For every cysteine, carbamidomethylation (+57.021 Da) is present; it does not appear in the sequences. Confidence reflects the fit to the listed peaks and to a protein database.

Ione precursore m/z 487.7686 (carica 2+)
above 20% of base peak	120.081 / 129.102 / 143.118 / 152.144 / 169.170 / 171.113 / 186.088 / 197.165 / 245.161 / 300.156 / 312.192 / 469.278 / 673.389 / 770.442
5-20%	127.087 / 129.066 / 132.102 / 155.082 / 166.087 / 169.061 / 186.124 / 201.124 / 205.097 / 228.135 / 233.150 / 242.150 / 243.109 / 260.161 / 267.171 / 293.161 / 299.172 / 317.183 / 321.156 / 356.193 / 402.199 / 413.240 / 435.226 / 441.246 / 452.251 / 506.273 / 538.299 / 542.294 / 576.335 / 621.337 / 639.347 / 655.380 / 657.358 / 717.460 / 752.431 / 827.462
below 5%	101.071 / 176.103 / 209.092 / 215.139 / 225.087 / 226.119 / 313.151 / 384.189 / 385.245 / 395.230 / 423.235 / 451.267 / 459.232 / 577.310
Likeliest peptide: FGPPGTGKTL
Match probability: 0.99
PTMs: none
Chemical formula: C45H71N11O13
Precursor mass error: -0.7 ppm
Bond coverage: 7 of 9
Observed mass: 973.523 Da
Order not shown by the fragments: T6-K8
Fragment assignments:
m/z 132.102: y1
m/z 233.150: y2
m/z 260.161: y5^2
m/z 576.335: y6
m/z 673.389: y7
m/z 770.442: y8
m/z 827.462: y9
m/z 205.097: b2
m/z 215.139: y2-18
m/z 655.380: y7-18
m/z 752.431: y8-18
m/z 313.151: internal PGTG
m/z 441.246: internal PGTGK
m/z 538.299: internal PPGTGK
m/z 542.294: internal PGTGKT
m/z 120.081: imm. F

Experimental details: The sample was taken from Caenorhabditis elegans. Recorded for this sample: strain: syp-4::ha(ie29); gfp::cosa-1(meIs8); genotype: HA-tagged SYP-4, GFP-tagged COSA-1; material: meiotic nuclei from germline; time: young adult (48 hours after L1); medium: peptone-enriched nematode growth medium with E. coli OP50; treatment: bait: anti-HA antibody (SYP-4::HA); extract: anti-HA immunoprecipitation, in-gel digestion. Enzyme used for proteolysis: chymotrypsin.